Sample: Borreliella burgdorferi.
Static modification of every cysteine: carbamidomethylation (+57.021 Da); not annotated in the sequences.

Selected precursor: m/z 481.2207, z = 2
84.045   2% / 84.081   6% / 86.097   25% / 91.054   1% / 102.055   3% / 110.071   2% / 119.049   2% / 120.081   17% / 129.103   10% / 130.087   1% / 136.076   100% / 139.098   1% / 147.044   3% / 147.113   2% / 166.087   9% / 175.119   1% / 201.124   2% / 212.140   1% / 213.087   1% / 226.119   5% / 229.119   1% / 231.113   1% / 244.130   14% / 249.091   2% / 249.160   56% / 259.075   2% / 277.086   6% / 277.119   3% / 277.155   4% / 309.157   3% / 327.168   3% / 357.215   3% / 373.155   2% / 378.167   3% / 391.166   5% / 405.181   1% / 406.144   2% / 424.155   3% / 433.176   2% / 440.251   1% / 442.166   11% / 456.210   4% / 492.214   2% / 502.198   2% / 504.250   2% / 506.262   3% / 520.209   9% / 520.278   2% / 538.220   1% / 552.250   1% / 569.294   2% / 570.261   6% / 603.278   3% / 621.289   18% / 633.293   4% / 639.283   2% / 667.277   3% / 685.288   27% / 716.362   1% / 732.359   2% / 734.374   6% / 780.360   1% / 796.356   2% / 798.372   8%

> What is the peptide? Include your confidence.
YIDKM[+15.9949]EF
ID confidence: 99%
Alternative assignments: nothing close

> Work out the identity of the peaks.
166.087 y1, 442.166 y3, 570.261 y4, 685.288 y5, 798.372 y6, 277.155 b2, 520.278 b4, 796.356 b6, 277.119 y2-H2O, 378.167 y3-CH4SO, 424.155 y3-H2O, 506.262 y4-CH4SO, 552.250 y4-H2O, 621.289 y5-CH4SO, 667.277 y5-H2O, 734.374 y6-CH4SO, 780.360 y6-H2O, 732.359 b6-CH4SO, 249.160 a2, 201.124 int ID-CO, 229.119 int ID, 244.130 int DK, 249.091 int M[+15.9949]E-CO, 259.075 int M[+15.9949]E-H2O, 277.086 int M[+15.9949]E, 357.215 int IDK, 391.166 int DKM[+15.9949], 405.181 int KM[+15.9949]E, 504.250 int IDKM[+15.9949], 520.209 int DKM[+15.9949]E, 84.045 immonium E-H2O, 84.081 immonium K-NH3, 86.097 immonium L/I, 102.055 immonium E, 120.081 immonium F, 136.076 immonium Y

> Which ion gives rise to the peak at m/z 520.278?
Peak at m/z 520.278, assigned b4: the first 4 residues (YIDK), charge 1+.